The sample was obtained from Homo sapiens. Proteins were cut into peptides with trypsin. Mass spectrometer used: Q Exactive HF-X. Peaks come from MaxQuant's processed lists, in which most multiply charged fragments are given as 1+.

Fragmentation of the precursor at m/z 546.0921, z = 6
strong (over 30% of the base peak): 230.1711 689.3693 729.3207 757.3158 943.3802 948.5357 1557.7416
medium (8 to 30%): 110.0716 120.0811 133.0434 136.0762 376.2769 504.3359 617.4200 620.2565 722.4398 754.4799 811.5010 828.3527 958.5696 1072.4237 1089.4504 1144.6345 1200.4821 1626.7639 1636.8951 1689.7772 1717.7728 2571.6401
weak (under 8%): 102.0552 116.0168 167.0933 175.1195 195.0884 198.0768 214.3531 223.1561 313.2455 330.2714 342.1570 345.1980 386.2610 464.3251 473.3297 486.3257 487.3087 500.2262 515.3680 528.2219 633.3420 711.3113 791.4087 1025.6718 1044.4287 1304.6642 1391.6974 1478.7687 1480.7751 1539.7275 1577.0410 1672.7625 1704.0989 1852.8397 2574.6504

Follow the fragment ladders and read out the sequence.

Neutral mass 3270.509 Da (precursor m/z 546.0921, 6+).

y ladder, read from the C-terminal end, beginning with water plus a proton (19.018):
y1 376.2769: +357.2591 = K(+229.16)
y2 504.3359: +128.0590 = Q
y3 617.4200: +113.0841 = L/I
y4 754.4799: +137.0599 = H
y5 811.5010: +57.0211 = G
y6 958.5696: +147.0686 = F
y(n) 1144.6345: +186.0649 = possibly W, or A + D, or E + G (order not shown)
y(n) 1304.6642: +160.0297 = C(+57.02)
y(n) 1391.6974: +87.0332 = S
Taking the last y ion from MH+ leaves 1879.82 = an unread stretch

b ions read from the N-terminal end; the starting point is a proton (1.007):
b1 345.1980: +344.1907 = D with the terminal +229.16
b3 620.2565: +275.0585 = possibly C(+57.02) + D (order not shown)
b4 757.3158: +137.0593 = H
b5 828.3527: +71.0369 = A
b6 943.3802: +115.0275 = D
b7 1072.4237: +129.0435 = E
b8 1200.4821: +128.0584 = Q
b9 1557.7416: +357.2595 = K(+229.16)
b10 1717.7728: +160.0312 = C(+57.02)

Joining the ladders at b 1717.7728 and y 1391.6974: 163.05 = Y

That gives [TMT6plex]-D(275.0585 Da)HADEQK[TMT6plex]C[Carbamidomethyl]YSC[Carbamidomethyl](186.0649 Da)FGHLQK[TMT6plex]; these steps do not settle the rest. Read L as L or I.

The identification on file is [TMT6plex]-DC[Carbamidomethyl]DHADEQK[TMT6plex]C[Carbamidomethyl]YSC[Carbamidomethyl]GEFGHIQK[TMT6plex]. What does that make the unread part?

- C[Carbamidomethyl]D: calculated 275.058, observed 275.0585
- GE: calculated 186.064, observed 186.0649
The whole peptide comes to 3270.510 Da, against 3270.509 measured.

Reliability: 99%
Interpreted peaks: immonium E 102.0552 | immonium H 110.0716 | immonium F 120.0811 | immonium C(cam) 133.0434 | immonium Y 136.0762 | internal-GH-28 167.0933 | internal-GH 195.0884 | intact tag 230.1711 | internal-FGH 342.1570 | b1 345.1980 | y1 376.2769 | y2-18 486.3257 | y2-17 487.3087 | y2 504.3359 | y3 617.4200 | b3 620.2565 | a4 729.3207 | y4 754.4799 | b4 757.3158 | y5 811.5010 | b5 828.3527 | b6 943.3802 | y6 958.5696 | a7 1044.4287 | b7 1072.4237 | y8 1144.6345 | b8 1200.4821 | y9 1304.6642 | y10 1391.6974 | b9-18 1539.7275 | b9 1557.7416 | a10 1689.7772 | b10 1717.7728